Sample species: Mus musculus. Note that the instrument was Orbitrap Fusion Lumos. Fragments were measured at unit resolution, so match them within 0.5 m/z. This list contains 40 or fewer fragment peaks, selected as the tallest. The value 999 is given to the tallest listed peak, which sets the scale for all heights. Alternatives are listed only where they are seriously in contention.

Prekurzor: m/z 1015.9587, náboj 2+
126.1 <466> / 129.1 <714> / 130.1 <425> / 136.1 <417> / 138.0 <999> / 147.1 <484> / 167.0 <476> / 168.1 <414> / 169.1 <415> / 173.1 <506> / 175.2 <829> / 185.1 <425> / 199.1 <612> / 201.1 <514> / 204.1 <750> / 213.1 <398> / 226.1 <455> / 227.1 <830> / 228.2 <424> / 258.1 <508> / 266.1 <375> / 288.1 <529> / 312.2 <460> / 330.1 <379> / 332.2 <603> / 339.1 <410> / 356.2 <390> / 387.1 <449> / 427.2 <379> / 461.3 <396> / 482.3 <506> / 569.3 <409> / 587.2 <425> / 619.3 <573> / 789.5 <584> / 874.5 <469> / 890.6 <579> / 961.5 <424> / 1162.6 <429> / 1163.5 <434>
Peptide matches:
1. GSMES(+79.97)LALSNATGLSAEGGAK: possible
2. GS(+79.97)MESLALSNATGLSAEGGAK: unlikely
The fragments leave the site open.
Taxon: Mus musculus | Neutral mass: 2029.903 Da
Explained peaks (top candidate): 147.1 is y1, 332.2 is y4, 461.3 is y5, 619.3 is y7, 789.5 is y9, 890.6 is y10, 961.5 is y11, 1162.6 is y13, 129.1 is y1-H2O, 258.1 is b3-H2O, 387.1 is b4-H2O, 587.2 is b6-H3PO4